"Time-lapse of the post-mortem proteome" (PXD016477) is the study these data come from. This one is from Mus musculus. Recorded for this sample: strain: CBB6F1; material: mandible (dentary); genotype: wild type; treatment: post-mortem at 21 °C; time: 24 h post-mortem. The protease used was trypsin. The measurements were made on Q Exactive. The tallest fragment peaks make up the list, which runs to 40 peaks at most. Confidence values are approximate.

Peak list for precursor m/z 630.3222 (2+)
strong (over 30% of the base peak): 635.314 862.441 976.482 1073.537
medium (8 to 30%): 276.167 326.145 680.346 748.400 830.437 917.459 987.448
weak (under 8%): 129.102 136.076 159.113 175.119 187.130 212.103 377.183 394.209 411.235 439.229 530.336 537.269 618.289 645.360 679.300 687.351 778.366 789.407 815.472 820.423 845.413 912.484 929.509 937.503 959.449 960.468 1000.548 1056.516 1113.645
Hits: {"SVPNNIPFDTR": "99%"}
Elemental formula: C55H86N16O18 | Calculated monoisotopic mass: 1258.6306 Da | Mass error: -0.6 ppm | Bonds covered: 7 of 10 | Source protein: Asporin (Aspn, Q99MQ4) | Species: Mus musculus | Observed mass: 1258.630 Da | Termini: one end was not made by the enzyme
Fragment ions:
159.113,a2
175.119,y1
212.103,int(PN)
276.167,y2
326.145,int(PNN)
439.229,int(PNNI)
537.269,y9^2+
618.289,y5-NH3
635.314,y5
748.400,y6
845.413,y7-NH3
862.441,y7
959.449,y8-NH3
976.482,y8
1056.516,y9-NH3
1073.537,y9